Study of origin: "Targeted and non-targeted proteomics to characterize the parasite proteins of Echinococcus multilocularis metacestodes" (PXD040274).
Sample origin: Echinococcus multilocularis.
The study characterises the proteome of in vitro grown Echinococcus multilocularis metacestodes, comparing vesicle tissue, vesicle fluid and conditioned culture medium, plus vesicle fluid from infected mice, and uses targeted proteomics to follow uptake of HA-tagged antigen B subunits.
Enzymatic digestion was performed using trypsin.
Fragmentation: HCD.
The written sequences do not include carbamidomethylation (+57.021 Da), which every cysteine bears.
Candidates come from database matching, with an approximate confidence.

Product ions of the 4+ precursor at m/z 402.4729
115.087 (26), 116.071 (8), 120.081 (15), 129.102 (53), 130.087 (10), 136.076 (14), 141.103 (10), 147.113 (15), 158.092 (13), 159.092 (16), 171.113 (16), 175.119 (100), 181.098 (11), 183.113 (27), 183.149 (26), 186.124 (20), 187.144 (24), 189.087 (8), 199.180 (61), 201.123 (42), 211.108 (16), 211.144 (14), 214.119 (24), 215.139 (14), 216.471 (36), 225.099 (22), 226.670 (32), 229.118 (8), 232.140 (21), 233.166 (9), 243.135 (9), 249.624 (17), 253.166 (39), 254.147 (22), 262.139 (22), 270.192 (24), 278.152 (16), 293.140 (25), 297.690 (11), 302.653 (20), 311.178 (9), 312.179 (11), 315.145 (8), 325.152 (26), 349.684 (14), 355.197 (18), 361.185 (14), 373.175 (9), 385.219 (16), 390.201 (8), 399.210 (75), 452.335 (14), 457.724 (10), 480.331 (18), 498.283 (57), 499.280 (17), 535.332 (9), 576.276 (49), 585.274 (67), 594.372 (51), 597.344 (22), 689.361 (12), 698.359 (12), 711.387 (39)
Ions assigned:
| m/z | ion |
|---|---|
| 175.12 | y1 |
| 232.14 | y2 |
| 361.19 | y3 |
| 181.10 | y3++ |
| 249.62 | y4++ |
| 585.27 | y5 |
| 293.14 | y5++ |
| 698.36 | y6 |
| 349.68 | y6++ |
| 457.72 | y8++ |
| 270.19 | b2 |
| 480.33 | b4 |
| 594.37 | b5 |
| 297.69 | b5++ |
| 158.09 | y1-NH3 |
| 253.17 | b2-NH3 |
| 452.34 | a4 |
Leading candidate: LRPLNVDTISHEGR
ID confidence: almost certain, 99%
Molecular formula: C68H115N23O22 | Calculated monoisotopic mass: 1605.8587 Da | Matched intensity: 31% | Bonds covered: 10 of 13 | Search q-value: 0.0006 | Organism: Echinococcus multilocularis | Measured neutral mass: 1605.862 Da | Stretches of unproven order: L1-R2, P3-L4, D7-T8